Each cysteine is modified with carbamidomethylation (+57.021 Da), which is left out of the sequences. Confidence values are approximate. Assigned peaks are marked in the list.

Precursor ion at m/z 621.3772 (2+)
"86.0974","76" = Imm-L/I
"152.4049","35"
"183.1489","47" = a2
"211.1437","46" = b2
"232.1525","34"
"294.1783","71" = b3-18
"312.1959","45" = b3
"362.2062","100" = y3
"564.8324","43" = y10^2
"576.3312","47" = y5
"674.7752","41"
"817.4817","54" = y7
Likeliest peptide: LPTLIQTISQK, probability 0.99
Modifications: none
Chemical formula: C56H100N14O17
Monoisotopic mass: 1240.7391 Da
Error: +0.6 ppm
Cleavages seen: 6 of 10
Species: Streptococcus pneumoniae
Measured neutral mass: 1240.740 Da
Stretches of unproven order: I5-Q6, T7-I8, S9-K11

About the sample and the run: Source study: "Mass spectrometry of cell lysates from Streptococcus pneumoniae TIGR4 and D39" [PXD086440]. The study's record names Streptococcus pneumoniae TIGR4 and Streptococcus pneumoniae D39. Cell lysates of Streptococcus pneumoniae strains TIGR4, a TIGR4 prp deletion mutant and D39 were fractionated by size-exclusion chromatography to identify an unknown protease. Protein bands from SDS-PAGE of the collected fractions were excised and identified by LC-MS/MS. The peptides come from proteins digested with trypsin. Which instrument? Q Exactive HF.